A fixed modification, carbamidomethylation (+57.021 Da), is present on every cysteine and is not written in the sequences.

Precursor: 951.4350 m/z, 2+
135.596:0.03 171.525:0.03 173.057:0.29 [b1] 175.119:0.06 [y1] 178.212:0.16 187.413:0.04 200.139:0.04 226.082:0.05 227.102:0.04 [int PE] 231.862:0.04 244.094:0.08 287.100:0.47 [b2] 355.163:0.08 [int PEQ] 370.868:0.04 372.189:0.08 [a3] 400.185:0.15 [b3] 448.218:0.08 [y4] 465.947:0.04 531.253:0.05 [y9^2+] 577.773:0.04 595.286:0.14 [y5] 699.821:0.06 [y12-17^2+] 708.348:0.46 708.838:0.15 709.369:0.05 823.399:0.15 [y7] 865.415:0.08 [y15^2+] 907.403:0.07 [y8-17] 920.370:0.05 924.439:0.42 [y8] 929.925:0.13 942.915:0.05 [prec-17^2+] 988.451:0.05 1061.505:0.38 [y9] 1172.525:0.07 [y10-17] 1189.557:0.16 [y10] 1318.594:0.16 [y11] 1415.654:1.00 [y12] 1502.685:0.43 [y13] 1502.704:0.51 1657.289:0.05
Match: [Carbamyl]-ENISPEQHTDLFGSER [90%]
Mods: carbamylation on the N-terminus
Theoretical neutral mass: 1900.8551 Da
Share of listed intensity explained: 69%
Backbone bonds with an ion: 12 of 15
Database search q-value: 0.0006
Protein: Microtubule-associated protein 1A-like (LOC113508695, A0A7E5X2Y6)
Taxon: Trichoplusia ni

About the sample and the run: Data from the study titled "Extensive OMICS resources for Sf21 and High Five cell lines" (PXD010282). The study's record names Spodoptera frugiperda and Trichoplusia ni. Conditions of this sample: strain: High Five; material: cells; extract: tryptic peptides, high pH reversed-phase prefractionated; method: MaxQuant Andromeda peak list, HCD FTMS. The enzyme used for digestion was trypsin. Fragments with a clear isotope pattern were recalculated as singly charged ions.